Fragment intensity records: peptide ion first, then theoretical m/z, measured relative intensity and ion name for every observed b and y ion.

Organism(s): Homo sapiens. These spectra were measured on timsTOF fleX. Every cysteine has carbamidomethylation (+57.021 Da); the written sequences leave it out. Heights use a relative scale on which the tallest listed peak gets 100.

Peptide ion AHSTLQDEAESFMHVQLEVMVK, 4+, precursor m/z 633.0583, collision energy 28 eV
296.135 43 [b3]
377.180 65 [b7++]
377.222 58 [y3]
397.183 22 [b4]
477.220 85 [b9++]
510.267 50 [b5]
541.805 30 [y9++]
605.333 51 [y5]
607.325 51 [y10++]
638.326 54 [b6]
658.791 49 [b12++]
680.859 39 [y11++]
718.417 41 [y6]
724.375 100 [y12++]
753.353 76 [b7]
788.897 71 [y13++]
824.415 78 [y14++]
846.475 18 [y7]
882.395 57 [b8]
888.937 62 [y15++]
945.544 36 [y8]
946.450 63 [y16++]
953.432 37 [b9]
1082.475 23 [b10]
1082.603 46 [y9]

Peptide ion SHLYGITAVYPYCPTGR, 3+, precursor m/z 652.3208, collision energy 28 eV
386.703 40 [b7++]
422.222 50 [b8++]
425.697 31 [y7++]
430.241 5 [y4]
507.229 66 [y8++]
553.287 32 [b10++]
558.267 44 [b5]
590.271 44 [y5]
671.351 22 [b6]
753.335 14 [y6]
772.399 28 [b7]
843.436 55 [b8]
850.388 68 [y7]
865.932 19 [y15++]
934.462 24 [y16++]
942.504 100 [b9]
1013.451 35 [y8]
1105.568 32 [b10]
1365.684 8 [b12]

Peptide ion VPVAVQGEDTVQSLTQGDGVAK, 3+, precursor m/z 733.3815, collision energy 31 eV
245.137 65 [y5++]
367.234 80 [b4]
374.240 60 [y4]
388.201 84 [y8++]
466.302 88 [b5]
488.259 86 [y10++]
546.288 28 [y6]
552.288 79 [y11++]
594.361 68 [b6]
601.822 47 [y12++]
651.382 59 [b7]
674.347 84 [y7]
774.381 29 [y15++]
775.394 64 [y8]
780.425 38 [b8]
866.921 28 [y17++]
888.479 70 [y9]
895.452 55 [b9]
975.511 100 [y10]
996.500 46 [b10]
1001.508 11 [y20++]
1095.568 47 [b11]
1103.569 46 [y11]
1202.638 57 [y12]
1223.627 46 [b12]
1423.743 21 [b14]

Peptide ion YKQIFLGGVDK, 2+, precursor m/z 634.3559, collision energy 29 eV
292.166 10 [b2]
420.224 21 [b3]
533.308 30 [b4]
588.335 34 [y6]
680.377 58 [b5]
735.404 61 [y7]
793.461 38 [b6]
848.488 56 [y8]
976.546 100 [y9]

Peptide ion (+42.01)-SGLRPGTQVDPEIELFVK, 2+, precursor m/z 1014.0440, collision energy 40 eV
393.250 90 [y3]
456.257 56 [b4]
839.437 45 [b8]
938.505 64 [b9]
974.556 59 [y8]
1053.532 100 [b10]
1279.628 23 [b12]

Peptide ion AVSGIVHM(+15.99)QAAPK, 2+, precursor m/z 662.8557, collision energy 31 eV
527.319 100 [b6]
664.378 76 [b7]
798.393 78 [y7]
897.461 53 [y8]
1010.509 66 [b10]
1067.567 39 [y10]
1081.546 76 [b11]
1154.599 20 [y11]
1178.599 36 [b12]

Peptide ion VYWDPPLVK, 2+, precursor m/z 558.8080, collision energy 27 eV
359.265 27 [y3]
449.218 33 [b3]
456.318 27 [y4]
553.371 100 [y5]
564.245 15 [b4]
668.398 71 [y6]
854.477 44 [y7]
970.503 20 [b8]
1017.540 29 [y8]

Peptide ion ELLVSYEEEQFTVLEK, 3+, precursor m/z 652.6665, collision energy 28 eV
389.239 50 [y3]
488.308 22 [y4]
497.266 100 [y8++]
542.318 11 [b5]
736.424 45 [y6]
834.424 74 [b7]
857.433 50 [y14++]
864.483 42 [y7]
963.467 50 [b8]
993.525 14 [y8]
1122.568 57 [y9]